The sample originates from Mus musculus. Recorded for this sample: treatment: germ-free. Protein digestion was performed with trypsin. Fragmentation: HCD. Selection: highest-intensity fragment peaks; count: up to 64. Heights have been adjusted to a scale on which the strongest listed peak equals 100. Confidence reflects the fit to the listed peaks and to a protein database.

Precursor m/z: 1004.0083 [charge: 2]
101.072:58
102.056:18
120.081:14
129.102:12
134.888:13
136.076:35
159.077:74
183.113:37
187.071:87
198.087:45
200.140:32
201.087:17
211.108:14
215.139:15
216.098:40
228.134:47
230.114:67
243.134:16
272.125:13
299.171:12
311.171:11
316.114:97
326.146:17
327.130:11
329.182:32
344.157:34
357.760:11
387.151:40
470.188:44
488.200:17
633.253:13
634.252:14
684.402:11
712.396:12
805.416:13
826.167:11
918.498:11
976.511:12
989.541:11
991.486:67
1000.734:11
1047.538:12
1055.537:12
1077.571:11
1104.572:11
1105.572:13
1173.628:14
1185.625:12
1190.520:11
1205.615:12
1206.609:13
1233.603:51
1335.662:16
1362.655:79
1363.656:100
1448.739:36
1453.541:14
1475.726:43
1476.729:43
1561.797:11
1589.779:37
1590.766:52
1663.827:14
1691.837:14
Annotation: b12 13C 1363.656; b3 316.114; b2 187.071; b12 1362.655; a2 159.077; b9 991.486; imm Q 101.072; b11 1233.603; b5-18 470.188; b13 13C 1476.729; b13 1475.726; b4 387.151; b14 1589.779; imm Y 136.076; NTQ internal 344.157; LNT internal 329.182; imm E 102.056; b5 488.200; NTQ-18 internal 326.146; b6-18 633.253; b10 13C 1105.572; a11 13C 1206.609; AEA internal 272.125; a11 1205.615; y3-18 299.171; b10 1104.572; LNT-18 internal 311.171
Ranked matches:
#1 DAEATYLARIEELNTQVA (confidence 99%)
PTMs: none
Calculated monoisotopic mass: 2005.9956 Da
Precursor mass error: +3.2 ppm
Intensity explained: 60%
Bonds covered: 10 of 17
Source protein: Keratin, type I cytoskeletal 19 (Krt19, P19001)
Cleavage: one end was not made by the enzyme
Residues whose order the peaks leave open: D1-A2, Y6-R9, T15-A18